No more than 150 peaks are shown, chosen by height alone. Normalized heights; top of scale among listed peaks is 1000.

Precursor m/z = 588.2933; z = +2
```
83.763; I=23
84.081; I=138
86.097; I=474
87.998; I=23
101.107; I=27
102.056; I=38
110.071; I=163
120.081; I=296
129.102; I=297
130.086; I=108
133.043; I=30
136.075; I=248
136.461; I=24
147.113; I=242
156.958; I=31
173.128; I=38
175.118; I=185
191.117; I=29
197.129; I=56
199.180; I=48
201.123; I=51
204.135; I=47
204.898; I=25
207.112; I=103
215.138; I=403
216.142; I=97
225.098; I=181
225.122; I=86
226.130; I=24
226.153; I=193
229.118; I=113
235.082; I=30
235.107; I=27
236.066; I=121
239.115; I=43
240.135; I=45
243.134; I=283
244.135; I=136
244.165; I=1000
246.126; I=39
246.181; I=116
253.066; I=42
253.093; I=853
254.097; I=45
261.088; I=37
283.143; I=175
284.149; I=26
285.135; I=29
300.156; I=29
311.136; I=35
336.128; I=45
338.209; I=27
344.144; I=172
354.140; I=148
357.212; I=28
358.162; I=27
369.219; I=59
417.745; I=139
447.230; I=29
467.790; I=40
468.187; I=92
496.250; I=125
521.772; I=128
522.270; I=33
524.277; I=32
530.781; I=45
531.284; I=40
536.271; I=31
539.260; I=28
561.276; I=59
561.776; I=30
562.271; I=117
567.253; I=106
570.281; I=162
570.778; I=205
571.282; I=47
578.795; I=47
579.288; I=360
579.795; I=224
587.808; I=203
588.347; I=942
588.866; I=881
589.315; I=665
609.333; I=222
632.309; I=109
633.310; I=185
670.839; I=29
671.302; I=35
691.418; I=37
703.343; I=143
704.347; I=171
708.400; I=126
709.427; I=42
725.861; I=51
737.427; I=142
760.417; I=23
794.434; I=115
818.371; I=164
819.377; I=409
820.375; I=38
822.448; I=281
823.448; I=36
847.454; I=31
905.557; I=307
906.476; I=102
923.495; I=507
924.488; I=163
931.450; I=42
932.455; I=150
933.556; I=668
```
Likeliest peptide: DHTNVLGYTR (near certain, 99%)
Modified residues: none | Molecular formula: C50H78N16O17 | Calculated mass: 1174.5731 Da | Bonds covered: 7 of 9 | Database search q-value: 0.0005 | Species: Psylliodes chrysocephalus | Measured neutral mass: 1174.572 Da
Peak identities: 86.097 immonium L/I, 110.071 immonium H, 136.075 immonium Y, 175.118 y1, 225.098 a2, 235.082 b2-H2O, 253.093 b2, 254.097 b2 13C, 336.128 b3-H2O, 354.140 b3, 468.187 b4, 496.250 y4, 521.772 y9-H2O^2, 522.270 y9-H2O^2 13C, 530.781 y9^2, 531.284 y9^2 13C, 539.260 a5, 567.253 b5, 579.288 precursor-H2O^2, 579.795 precursor-H2O^2 13C, 609.333 y5, 708.400 y6, 822.448 y7, 823.448 y7 13C, 906.476 y8-NH3, 923.495 y8

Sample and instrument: Taxon: Psylliodes chrysocephalus. Sample conditions: material: whole body, adult females (pool of 4). The peptides come from proteins digested with trypsin. The peptide ions were fragmented by HCD; the mass spectrometer was Q Exactive.